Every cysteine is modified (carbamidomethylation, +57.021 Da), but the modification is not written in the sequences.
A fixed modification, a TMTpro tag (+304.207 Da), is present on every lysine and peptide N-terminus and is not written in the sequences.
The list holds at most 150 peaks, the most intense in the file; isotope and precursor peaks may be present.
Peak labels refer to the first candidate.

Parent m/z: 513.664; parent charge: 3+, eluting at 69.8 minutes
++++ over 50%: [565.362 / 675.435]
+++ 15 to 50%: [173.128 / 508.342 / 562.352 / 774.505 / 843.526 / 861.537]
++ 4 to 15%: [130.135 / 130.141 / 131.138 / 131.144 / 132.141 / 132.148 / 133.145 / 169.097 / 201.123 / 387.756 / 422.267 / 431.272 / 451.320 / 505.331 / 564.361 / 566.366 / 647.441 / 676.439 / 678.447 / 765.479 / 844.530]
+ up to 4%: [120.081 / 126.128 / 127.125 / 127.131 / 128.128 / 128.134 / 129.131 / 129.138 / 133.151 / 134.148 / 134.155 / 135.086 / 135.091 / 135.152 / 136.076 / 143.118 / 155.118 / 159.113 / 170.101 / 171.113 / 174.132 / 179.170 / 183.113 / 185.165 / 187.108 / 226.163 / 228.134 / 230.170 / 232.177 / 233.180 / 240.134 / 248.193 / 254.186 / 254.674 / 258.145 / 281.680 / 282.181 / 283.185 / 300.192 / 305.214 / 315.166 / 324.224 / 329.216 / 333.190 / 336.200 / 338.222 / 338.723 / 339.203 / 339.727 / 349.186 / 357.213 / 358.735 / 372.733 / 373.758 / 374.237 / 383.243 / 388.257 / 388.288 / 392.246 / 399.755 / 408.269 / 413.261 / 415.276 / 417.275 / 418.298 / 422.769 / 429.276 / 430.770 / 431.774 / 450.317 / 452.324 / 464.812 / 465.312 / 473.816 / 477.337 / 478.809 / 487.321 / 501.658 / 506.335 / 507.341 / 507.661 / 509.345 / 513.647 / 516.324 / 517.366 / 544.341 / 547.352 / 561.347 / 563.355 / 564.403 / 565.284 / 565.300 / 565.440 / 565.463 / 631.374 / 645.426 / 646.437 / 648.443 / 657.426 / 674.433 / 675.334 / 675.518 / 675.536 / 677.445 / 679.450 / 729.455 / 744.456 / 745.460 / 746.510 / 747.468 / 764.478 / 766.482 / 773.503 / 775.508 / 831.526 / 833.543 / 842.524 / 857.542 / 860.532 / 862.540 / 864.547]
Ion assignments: 451.320 = y1 +K | 226.163 = y1(2+) | 508.342 = y2 +G | 254.674 = y2(2+) | 565.362 = y3 +G | 678.447 = y4 +L | 339.727 = y4(2+) | 765.479 = y5 +S | 383.243 = y5(2+) | 864.547 = y6 +V | 392.246 = b1 +S | 505.331 = b2 +L | 562.352 = b3 +G | 675.435 = b4 +L | 774.505 = b5 +V | 861.537 = b6 +S | 547.352 = y3-H2O | 747.468 = y5-H2O | 374.237 = y5-H2O(2+) | 487.321 = b2-H2O | 544.341 = b3-H2O | 657.426 = b4-H2O | 843.526 = b6-H2O | 477.337 = a2 | 647.441 = a4 | 746.510 = a5 | 833.543 = a6 | 507.661 = p-H2O(3+) | 143.118 = internal LG-CO | 159.113 = internal VS-CO | 169.097 = internal VS-H2O | 171.113 = internal LG | 173.128 = internal SL-CO | 183.113 = internal SL-H2O | 187.108 = internal VS | 201.123 = internal SL | 228.134 = internal LGG | 240.134 = internal SLG-H2O | 258.145 = internal SLG | 282.181 = internal LVS-H2O | 300.192 = internal LVS | 315.166 = internal SLGG | 357.213 = internal GLVS | 305.214 = intact tag | 126.128 = reporter ion | 127.125 = reporter ion | 127.131 = reporter ion | 128.128 = reporter ion | 128.134 = reporter ion | 129.131 = reporter ion | 129.138 = reporter ion | 130.135 = reporter ion | 130.141 = reporter ion | 131.138 = reporter ion | 131.144 = reporter ion | 132.141 = reporter ion | 132.148 = reporter ion | 133.145 = reporter ion | 133.151 = reporter ion | 134.148 = reporter ion | 134.155 = reporter ion | 135.152 = reporter ion | 170.101 = internal VS-H2O 13C | 174.132 = internal SL-CO 13C | 283.185 = internal LVS-H2O 13C | 452.324 = y1 13C | 506.335 = b2 13C | 509.345 = y2 13C | 563.355 = b3 13C | 566.366 = y3 13C | 648.443 = a4 13C | 676.439 = b4 13C | 677.445 = b4 13C2 | 679.450 = y4 13C | 766.482 = y5 13C | 775.508 = b5 13C | 844.530 = b6-H2O 13C | 862.540 = b6 13C
Possible sequences:
- SLGLVSLGGK	0.99
Formula: C57[13C]14H125N13[15N]4O19
Intensity explained: 88%
Bond coverage: 9 of 9
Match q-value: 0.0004
Protein match: Serpin H1 (Serpinh1, P19324)
Position in protein: 76-85
Species: Mus musculus
Termini: one end was not made by the enzyme

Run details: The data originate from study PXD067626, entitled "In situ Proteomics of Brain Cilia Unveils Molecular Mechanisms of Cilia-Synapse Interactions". The biological source of the sample is Mus musculus. Experimental condition: extract: streptavidin-enriched biotinylated proteins; fraction: fraction 11. Proteins were cut into peptides with trypsin. The fragmentation method was HCD.